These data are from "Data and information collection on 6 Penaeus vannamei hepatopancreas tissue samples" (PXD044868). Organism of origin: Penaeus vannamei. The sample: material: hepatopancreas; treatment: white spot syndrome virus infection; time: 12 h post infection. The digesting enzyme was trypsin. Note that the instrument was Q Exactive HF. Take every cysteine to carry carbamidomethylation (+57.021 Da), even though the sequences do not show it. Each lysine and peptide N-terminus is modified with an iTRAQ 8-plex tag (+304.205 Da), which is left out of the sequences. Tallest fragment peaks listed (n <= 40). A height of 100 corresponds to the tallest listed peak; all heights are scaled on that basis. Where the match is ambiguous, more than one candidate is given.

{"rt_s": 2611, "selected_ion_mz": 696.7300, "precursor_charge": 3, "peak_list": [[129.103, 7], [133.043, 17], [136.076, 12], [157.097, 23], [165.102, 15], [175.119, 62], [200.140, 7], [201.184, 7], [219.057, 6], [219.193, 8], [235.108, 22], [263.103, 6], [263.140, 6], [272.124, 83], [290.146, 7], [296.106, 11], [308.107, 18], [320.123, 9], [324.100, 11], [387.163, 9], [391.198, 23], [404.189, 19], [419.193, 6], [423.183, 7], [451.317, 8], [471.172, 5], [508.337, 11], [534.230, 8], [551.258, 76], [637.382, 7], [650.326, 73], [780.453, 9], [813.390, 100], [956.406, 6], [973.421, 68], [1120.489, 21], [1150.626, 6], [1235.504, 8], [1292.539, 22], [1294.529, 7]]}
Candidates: {"TFAGVSVDSVAIEGK": 0.55}
Ion assignments:
* 451.32 = y1
* 508.34 = y2
* 637.38 = y3
* 780.45 = b5
* 1150.63 = b9-H2O